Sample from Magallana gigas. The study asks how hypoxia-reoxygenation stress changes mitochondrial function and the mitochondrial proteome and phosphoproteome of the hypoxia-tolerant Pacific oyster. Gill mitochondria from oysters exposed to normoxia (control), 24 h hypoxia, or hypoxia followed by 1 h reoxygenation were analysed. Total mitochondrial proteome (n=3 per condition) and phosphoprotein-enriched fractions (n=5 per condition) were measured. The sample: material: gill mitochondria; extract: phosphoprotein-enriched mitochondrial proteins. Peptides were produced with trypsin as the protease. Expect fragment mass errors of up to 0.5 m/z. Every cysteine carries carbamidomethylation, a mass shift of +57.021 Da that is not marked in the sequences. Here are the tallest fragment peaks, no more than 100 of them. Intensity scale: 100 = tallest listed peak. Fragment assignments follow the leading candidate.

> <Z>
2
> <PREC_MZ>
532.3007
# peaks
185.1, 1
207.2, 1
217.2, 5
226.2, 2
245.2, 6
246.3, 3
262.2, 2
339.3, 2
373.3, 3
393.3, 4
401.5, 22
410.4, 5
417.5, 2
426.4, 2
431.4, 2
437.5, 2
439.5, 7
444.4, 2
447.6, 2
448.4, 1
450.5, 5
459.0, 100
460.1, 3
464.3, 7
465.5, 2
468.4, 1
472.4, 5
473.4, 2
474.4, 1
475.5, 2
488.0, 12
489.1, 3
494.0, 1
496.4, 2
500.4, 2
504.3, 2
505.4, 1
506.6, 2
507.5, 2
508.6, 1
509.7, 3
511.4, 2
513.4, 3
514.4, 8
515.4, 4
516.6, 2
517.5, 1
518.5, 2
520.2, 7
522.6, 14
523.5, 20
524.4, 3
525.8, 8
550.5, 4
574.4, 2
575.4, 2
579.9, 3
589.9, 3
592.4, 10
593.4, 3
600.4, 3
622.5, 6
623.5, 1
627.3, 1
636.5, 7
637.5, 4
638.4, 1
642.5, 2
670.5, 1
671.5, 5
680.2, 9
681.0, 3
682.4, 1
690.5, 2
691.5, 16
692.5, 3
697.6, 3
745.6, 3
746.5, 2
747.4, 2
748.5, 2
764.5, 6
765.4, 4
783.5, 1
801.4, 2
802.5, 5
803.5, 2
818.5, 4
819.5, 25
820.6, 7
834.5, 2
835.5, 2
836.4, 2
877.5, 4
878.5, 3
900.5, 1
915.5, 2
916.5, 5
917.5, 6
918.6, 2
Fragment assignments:
| m/z | ion |
|---|---|
| 459.0 | y8^2 |
| 819.5 | y7 |
| 523.5 | precursor-18^2 |
| 691.5 | y6 |
| 592.4 | y5 |
| 820.6 | y7 iso1 |
| 464.3 | y4 |
| 245.2 | b2 |
| 917.5 | b8 |
| 916.5 | y8 |
| 217.2 | a2 |
| 671.5 | b6 |
| 802.5 | y7-17 |
| 472.4 | b4 |
| 393.3 | y3 |
| 818.5 | b7 |
| 246.3 | y2 |
| 692.5 | y6 iso1 |
| 600.4 | b5 |
| 593.4 | y5 iso1 |
| 373.3 | b3 |
| 575.4 | y5-17 |
| 803.5 | y7-17 iso1 |
| 918.6 | b8 iso1 |
| 473.4 | b4 iso1 |
| 465.5 | y4 iso1 |
Proposed peptide: FPQVQAFVK (prob. 99%)
PTMs: none; Theoretical neutral mass: 1062.5862 Da; Mass error: +0.6 ppm; Intensity explained: 51%; Protein: Selenoprotein F (A0A8W8HTR2); Protein positions: 2-10; Organism: Magallana gigas; Precursor neutral mass: 1062.587 Da